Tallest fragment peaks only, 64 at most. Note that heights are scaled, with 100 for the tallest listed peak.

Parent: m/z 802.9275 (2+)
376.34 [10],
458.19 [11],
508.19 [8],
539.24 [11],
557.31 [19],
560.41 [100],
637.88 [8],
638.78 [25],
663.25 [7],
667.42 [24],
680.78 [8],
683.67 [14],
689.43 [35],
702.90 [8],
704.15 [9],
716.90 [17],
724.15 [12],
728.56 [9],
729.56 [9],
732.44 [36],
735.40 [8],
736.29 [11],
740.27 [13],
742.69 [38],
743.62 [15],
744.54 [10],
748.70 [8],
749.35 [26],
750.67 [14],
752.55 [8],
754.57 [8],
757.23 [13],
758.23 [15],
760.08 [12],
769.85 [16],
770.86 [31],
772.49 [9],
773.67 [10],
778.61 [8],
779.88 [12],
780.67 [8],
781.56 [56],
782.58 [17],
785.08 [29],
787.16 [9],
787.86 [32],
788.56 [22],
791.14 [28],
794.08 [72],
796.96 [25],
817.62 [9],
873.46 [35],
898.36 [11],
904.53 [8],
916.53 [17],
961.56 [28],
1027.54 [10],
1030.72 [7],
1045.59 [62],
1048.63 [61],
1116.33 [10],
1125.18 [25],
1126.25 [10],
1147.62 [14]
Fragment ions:
376.34  y1 +K[TMT6plex]
560.41  y3 +PS
689.43  y4 +E
817.62  y5 +Q
904.53  y6 +S
961.56  y7 +G
1048.63  y8 +S
1147.62  y9 +V
667.42  y10^2 +W
716.90  y11^2 +V
752.55  y12^2 +A
458.19  b4
557.31  b5 +V
788.56  b8 +SGS
916.53  b9 +Q
1045.59  b10 +E
1030.72  y8-H2O
1027.54  b10-H2O
794.08  p-H2O^2
First choice: TAVWVSGSQEPSK[TMT6plex] (very strong, 99%)
Calculated mass: 1603.8409 Da | Precursor mass error: -0.3 ppm | Matched intensity: 42% | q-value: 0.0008 | Precursor neutral mass: 1603.840 Da

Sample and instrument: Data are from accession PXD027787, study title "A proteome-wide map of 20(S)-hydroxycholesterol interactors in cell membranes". Origin (species): Mus musculus. Conditions of this sample: strain: NIH3T3; material: cell lysate; extract: biotinylated 20(S)-hydroxycholesterol probe pulldown; method: TMT6plex labelling, real-time search. The enzyme used for digestion was trypsin. Ion dissociation was performed by CID. Low-resolution MS/MS; allow 0.5 m/z on fragment masses.